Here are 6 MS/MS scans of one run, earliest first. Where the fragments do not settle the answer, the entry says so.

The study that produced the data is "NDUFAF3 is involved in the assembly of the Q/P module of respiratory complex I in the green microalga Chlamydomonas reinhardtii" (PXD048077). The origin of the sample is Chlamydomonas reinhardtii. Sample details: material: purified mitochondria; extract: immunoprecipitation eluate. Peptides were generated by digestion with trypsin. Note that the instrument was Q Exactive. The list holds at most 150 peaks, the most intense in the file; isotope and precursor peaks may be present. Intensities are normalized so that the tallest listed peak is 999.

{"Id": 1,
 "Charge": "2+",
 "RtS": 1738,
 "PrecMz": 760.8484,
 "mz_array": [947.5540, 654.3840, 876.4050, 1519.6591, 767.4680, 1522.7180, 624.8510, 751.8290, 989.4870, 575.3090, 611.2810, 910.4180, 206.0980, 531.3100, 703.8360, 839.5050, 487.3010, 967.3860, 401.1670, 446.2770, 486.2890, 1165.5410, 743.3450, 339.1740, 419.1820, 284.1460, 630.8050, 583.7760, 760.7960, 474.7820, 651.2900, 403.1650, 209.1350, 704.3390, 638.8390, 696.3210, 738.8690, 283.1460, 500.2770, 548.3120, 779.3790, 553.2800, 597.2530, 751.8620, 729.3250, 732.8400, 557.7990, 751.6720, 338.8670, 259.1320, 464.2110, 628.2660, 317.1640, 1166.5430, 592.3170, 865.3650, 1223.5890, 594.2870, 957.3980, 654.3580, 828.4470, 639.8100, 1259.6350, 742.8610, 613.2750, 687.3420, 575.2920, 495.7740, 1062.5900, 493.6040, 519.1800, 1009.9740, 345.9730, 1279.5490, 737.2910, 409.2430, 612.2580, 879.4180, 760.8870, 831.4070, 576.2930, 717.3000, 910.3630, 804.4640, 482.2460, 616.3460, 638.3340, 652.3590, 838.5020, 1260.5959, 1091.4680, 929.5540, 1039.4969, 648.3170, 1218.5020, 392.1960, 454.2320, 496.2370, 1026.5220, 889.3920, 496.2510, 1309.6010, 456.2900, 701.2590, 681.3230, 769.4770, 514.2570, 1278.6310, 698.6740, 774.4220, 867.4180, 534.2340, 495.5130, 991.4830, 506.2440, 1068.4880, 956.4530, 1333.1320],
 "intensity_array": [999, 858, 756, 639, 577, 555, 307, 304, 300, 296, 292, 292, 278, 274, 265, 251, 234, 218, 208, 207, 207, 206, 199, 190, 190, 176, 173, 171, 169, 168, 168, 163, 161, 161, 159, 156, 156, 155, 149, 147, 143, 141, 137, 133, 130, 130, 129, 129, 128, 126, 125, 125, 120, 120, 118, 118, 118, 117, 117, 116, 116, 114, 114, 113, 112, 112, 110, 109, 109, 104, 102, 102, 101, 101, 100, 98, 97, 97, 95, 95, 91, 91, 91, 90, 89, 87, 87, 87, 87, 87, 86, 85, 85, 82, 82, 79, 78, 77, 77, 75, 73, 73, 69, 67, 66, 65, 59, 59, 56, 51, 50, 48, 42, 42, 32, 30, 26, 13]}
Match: GGPSGPSAMFGSGAGAGR
Probability: 0.80
Other contenders: another sequence or form, 0.20
What each peak is: 575.29 y7, 779.38 y9, 910.42 y10, 1068.49 y12, 1165.54 y13, 1309.60 y15, 703.84 y16^2+, 611.28 b8, 889.39 b10, 1218.50 b15, 751.83 precursor-H2O^2+, 704.34 y16^2+ M+1, 1166.54 y13 M+1

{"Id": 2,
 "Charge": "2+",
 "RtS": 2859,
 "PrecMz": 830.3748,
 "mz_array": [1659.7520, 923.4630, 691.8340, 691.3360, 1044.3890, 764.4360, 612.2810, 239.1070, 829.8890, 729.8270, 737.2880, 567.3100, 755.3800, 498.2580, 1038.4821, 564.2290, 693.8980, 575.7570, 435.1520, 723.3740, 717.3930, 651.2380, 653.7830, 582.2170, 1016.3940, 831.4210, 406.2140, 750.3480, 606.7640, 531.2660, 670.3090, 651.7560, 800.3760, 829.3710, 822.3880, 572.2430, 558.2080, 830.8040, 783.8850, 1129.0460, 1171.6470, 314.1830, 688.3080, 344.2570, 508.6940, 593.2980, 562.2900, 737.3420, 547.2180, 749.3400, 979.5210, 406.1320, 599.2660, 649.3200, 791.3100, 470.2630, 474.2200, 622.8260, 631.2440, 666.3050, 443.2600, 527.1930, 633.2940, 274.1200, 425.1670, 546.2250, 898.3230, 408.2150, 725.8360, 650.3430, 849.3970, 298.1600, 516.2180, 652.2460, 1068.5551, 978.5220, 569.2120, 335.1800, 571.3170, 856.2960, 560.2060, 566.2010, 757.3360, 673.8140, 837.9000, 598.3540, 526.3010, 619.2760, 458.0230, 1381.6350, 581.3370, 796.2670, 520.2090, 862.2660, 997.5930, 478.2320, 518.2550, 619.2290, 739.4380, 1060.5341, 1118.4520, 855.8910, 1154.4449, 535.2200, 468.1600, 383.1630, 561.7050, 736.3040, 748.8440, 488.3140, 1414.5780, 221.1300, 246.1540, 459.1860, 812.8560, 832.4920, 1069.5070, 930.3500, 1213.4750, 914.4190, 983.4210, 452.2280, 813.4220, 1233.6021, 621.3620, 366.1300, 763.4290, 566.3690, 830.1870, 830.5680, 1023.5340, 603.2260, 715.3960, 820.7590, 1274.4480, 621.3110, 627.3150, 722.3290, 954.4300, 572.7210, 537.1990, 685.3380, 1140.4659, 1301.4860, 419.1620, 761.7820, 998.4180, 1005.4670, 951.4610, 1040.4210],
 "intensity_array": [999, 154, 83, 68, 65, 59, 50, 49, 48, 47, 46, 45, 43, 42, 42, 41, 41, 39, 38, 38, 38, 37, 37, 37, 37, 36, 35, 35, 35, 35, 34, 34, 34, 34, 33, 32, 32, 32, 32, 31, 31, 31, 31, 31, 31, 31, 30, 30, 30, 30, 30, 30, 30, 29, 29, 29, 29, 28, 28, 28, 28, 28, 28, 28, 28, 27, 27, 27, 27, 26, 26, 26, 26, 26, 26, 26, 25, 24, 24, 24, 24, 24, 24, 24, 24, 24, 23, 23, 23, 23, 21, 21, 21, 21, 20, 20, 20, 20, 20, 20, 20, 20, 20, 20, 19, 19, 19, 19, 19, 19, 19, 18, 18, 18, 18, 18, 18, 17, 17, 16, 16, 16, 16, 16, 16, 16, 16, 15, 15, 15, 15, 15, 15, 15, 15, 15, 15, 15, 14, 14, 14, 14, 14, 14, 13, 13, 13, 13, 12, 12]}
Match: YN[+0.9840]SSFHC[+57.0215]FQEIVK
Probability: 0.60
Other contenders: another sequence or form, 0.40
What each peak is: 488.31 y4, 763.43 y6, 923.46 y7, 1060.53 y8, 1381.64 y11, 691.34 y11^2+, 748.84 y12^2+, 366.13 b3, 737.29 b6, 1044.39 b8, 1301.49 b10, 651.24 b10^2+, 1414.58 b11, 757.34 b12^2+, 598.35 y5-H2O, 435.15 b4-H2O, 582.22 b5-H2O, 1154.44 b9-H2O, 1016.39 a8, 1659.75 precursor, 691.83 y11^2+ M+1, 749.34 y12^2+ M+1

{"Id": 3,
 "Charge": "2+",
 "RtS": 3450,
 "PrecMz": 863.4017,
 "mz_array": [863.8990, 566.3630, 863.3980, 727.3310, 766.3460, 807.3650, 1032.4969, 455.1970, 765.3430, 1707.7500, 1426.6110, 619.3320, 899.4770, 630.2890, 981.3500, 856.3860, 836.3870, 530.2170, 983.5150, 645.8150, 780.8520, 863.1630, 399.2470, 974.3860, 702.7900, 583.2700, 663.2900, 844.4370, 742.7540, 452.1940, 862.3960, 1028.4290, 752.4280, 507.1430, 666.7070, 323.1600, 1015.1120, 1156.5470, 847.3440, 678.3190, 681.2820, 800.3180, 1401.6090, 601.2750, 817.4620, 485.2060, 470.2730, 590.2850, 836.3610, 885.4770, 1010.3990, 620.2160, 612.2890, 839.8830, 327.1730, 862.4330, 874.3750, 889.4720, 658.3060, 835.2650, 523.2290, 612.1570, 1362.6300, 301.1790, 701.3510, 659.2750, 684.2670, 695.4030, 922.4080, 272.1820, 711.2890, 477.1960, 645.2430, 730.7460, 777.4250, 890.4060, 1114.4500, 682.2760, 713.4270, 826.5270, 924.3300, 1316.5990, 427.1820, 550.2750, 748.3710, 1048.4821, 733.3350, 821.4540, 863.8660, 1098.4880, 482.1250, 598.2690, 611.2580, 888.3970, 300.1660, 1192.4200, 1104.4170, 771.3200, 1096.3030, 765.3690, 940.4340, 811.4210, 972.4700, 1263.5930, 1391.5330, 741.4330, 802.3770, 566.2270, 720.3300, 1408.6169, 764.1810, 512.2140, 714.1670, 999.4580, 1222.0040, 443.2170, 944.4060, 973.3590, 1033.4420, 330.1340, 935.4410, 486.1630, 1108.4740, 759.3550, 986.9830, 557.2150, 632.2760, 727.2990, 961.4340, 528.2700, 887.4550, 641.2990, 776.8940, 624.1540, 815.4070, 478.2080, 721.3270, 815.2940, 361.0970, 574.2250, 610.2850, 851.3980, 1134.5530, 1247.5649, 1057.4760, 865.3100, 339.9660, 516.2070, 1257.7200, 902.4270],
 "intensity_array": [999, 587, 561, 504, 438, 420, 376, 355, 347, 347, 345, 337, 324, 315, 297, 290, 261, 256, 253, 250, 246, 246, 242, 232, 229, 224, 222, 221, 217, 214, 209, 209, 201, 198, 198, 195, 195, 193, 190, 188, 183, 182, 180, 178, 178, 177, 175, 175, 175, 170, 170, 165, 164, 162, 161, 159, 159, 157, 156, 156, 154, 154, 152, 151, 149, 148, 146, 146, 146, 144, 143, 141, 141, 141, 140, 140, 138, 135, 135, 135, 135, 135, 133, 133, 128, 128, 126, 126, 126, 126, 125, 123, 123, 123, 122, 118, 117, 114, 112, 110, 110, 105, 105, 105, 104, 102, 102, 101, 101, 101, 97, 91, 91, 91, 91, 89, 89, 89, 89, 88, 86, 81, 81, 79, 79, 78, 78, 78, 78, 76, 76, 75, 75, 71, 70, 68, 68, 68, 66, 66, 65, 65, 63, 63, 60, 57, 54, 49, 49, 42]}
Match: LWN[+0.9840]DVFNASQDM[+15.9949]LR
Probability: 0.35
Other contenders: LWNDVFN[+0.9840]ASQDM[+15.9949]LR, 0.20; another sequence or form, 0.45
What each peak is (best match): 550.28 y4, 678.32 y5, 765.34 y6, 836.39 y7, 1426.61 y12, 300.17 b2, 530.22 b4, 890.41 b7, 961.43 b8, 1048.48 b9, 701.35 y6-CH4SO, 590.29 y10-NH3^2+, 1408.62 y12-H2O, 512.21 b4-H2O, 944.41 b8-NH3, 863.40 precursor^2+, 863.90 precursor^2+ M+1

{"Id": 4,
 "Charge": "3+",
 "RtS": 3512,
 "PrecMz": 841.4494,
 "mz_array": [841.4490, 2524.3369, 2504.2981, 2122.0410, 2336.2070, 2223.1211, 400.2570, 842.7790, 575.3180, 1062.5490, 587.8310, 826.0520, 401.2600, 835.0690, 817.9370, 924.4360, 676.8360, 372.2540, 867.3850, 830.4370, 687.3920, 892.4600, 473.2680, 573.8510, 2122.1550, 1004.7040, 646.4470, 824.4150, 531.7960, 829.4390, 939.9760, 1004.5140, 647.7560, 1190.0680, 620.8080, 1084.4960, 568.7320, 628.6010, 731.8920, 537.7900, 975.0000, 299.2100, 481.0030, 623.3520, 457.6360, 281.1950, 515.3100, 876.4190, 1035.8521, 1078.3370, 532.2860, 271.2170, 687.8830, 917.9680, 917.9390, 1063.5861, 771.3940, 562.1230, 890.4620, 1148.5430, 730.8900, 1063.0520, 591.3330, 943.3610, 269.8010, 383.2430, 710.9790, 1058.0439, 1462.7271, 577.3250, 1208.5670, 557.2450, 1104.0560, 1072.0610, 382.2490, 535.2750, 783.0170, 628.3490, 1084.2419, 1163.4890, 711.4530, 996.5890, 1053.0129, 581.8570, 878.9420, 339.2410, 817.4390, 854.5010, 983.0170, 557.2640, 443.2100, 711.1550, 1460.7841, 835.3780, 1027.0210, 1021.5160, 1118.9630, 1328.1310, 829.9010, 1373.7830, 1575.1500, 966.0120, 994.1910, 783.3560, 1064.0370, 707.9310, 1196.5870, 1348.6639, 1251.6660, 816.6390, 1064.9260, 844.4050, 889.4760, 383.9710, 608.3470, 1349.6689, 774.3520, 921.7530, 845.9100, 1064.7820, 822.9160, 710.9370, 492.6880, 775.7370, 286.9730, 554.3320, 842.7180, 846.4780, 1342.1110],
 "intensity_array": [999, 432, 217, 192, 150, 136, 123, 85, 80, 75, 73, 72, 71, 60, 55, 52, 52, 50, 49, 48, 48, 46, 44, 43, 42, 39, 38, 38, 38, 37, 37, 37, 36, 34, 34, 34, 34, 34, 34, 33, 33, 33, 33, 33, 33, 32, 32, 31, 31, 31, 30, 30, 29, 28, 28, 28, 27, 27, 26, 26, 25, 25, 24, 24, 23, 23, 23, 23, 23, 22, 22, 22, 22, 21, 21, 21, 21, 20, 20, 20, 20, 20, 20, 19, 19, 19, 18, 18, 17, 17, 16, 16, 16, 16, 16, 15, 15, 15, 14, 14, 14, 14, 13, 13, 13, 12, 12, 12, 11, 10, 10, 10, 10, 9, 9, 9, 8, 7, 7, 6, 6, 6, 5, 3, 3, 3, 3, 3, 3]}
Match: GKITPEINAHLAQQMSN[+0.9840]LPVMTK
Probability: 0.35
Other contenders: GKITPEINAHLAQQMSNLPVMTK isolated at M+1, 0.05; another sequence or form, 0.60
What each peak is (best match): 575.32 y5, 890.46 y8, 1021.52 y9, 1348.66 y12, 892.46 y16^2+, 299.21 b3, 400.26 b4, 587.83 b11^2+, 623.35 b12^2+, 1373.78 b13, 687.39 b13^2+, 917.97 b17^2+, 939.98 y17-H2O^2+, 1004.51 y18-H2O^2+, 1053.01 y19-H2O^2+, 1104.06 y20-NH3^2+, 281.20 b3-H2O, 382.25 b4-H2O, 608.35 b6-H2O, 966.01 b18-NH3^2+, 1064.04 b20-NH3^2+, 271.22 a3, 841.45 precursor^3+, 401.26 b4 M+1, 1349.67 y12 M+1

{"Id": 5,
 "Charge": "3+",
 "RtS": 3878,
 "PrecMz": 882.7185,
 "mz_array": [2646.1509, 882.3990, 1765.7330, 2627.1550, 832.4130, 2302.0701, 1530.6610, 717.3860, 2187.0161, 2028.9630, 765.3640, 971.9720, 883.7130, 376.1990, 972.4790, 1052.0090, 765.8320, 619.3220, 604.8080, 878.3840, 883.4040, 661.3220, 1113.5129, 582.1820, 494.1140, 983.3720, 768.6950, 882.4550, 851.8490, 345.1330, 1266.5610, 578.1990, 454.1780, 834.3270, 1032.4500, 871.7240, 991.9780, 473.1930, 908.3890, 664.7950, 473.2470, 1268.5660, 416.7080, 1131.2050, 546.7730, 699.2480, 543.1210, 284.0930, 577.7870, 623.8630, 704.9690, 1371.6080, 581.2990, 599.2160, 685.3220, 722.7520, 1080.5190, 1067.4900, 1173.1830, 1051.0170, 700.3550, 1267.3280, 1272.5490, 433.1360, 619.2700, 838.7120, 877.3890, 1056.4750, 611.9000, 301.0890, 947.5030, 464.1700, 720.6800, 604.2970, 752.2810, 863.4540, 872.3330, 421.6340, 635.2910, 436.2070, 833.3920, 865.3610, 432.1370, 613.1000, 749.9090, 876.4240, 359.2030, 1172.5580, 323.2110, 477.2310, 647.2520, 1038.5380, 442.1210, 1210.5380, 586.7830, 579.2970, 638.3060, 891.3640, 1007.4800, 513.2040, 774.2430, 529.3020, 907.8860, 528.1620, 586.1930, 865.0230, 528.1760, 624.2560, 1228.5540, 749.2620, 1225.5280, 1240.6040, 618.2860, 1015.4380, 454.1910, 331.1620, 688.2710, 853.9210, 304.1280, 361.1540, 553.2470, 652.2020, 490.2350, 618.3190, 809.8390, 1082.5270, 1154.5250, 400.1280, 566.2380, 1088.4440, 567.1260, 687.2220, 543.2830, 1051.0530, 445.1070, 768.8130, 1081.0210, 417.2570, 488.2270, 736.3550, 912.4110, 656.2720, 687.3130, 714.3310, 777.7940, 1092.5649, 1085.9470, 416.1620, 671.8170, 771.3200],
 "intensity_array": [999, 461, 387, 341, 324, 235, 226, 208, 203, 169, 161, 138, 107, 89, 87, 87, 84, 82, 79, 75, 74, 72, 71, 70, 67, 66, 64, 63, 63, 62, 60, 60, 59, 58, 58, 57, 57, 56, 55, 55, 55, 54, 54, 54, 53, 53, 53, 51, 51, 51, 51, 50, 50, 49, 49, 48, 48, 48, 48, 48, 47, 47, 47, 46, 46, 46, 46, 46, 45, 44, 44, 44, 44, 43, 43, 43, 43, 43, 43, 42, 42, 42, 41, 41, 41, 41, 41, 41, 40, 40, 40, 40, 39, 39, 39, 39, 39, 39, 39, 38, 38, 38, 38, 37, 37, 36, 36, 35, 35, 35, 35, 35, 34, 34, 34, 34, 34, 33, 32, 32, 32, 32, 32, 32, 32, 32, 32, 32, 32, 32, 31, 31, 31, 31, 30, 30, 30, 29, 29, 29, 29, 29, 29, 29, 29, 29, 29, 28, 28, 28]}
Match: NNDDSASYKEWQ[+0.9840]DFLDVAEKDR
Probability: 0.35
Other contenders: NN[+0.9840]DDSASYKEWQDFLDVAEKDR, 0.15; N[+0.9840]NDDSASYKEWQDFLDVAEKDR, 0.05; another sequence or form, 0.45
What each peak is (best match): 618.32 y5, 717.39 y6, 359.20 y6^2+, 832.41 y7, 416.71 y7^2+, 473.25 y8^2+, 1092.56 y9, 604.30 y10^2+, 971.97 y15^2+, 1051.02 y17^2+, 1266.56 y21^2+, 777.79 b13^2+, 907.89 b15^2+, 700.36 y6-NH3, 442.12 b4-NH3, 528.16 b5-H2O, 599.22 b6-H2O, 687.22 b7-NH3, 647.25 b11-NH3^2+, 2646.15 precursor, 908.39 b15^2+ M+1, 972.48 y15^2+ M+1

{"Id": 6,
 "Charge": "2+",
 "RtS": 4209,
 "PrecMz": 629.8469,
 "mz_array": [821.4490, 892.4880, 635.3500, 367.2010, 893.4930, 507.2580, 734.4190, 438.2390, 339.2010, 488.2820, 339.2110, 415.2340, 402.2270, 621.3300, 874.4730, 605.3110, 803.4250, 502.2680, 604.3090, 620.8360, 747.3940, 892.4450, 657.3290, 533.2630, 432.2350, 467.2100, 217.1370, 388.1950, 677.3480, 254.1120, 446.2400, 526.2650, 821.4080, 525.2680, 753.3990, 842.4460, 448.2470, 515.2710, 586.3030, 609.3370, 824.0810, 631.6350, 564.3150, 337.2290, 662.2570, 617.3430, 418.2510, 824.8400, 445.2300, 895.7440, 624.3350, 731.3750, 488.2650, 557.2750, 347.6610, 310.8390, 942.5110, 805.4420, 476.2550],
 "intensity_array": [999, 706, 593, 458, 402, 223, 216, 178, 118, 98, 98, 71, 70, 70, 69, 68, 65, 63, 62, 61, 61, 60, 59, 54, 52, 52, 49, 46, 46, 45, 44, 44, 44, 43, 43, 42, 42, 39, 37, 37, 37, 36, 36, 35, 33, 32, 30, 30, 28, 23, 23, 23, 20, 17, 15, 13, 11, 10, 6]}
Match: VN[-17.0265]GLASVFAAGAAK
Probability: 0.70
Other contenders: another sequence or form, 0.30
What each peak is: 488.28 y6, 635.35 y7, 734.42 y8, 821.45 y9, 892.49 y10, 254.11 b3, 367.20 b4, 438.24 b5, 525.27 b6, 624.34 b7, 842.45 b9, 402.23 y9-H2O^2+, 874.47 y10-H2O, 507.26 b6-H2O, 753.40 b8-H2O, 339.20 a4, 620.84 precursor-H2O^2+, 621.33 precursor-NH3^2+, 893.49 y10 M+1